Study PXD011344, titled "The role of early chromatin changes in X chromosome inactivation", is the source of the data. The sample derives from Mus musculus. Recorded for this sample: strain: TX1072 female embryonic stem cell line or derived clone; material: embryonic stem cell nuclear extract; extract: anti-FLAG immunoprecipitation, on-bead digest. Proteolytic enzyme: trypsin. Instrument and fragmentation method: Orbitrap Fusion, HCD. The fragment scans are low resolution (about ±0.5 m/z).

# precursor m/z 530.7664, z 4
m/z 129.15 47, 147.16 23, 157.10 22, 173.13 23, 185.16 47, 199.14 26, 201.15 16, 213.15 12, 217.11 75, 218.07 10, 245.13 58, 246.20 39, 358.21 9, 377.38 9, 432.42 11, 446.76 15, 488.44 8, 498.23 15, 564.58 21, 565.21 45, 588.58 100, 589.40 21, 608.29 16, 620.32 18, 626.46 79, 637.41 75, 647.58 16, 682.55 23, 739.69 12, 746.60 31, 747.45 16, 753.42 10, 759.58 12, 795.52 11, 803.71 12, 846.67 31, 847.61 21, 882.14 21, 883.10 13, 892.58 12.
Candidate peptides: {"DELASLKEQLEEKECEVK": 0.99}
PTMs: none
Calculated mass: 2119.0355 Da
Bond coverage: 7 of 17
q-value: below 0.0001
Protein match: Liprin-beta-1 (Ppfibp1, Q8C8U0)
Location: 233-250
Order not shown by the fragments: D1-E2, S5-L6, E8-L10, E11-V17
Ions assigned: y15+++ = 588.58, y16+++ = 626.46, a2 = 217.11, b2 = 245.13, y1-H2O = 129.15, y14++ = 846.67, y12++ = 746.60, y1 = 147.16, y11++ = 682.55, b10++ = 564.58, y15++ = 882.14, b5-H2O or y12+++ = 498.23, b3 = 358.21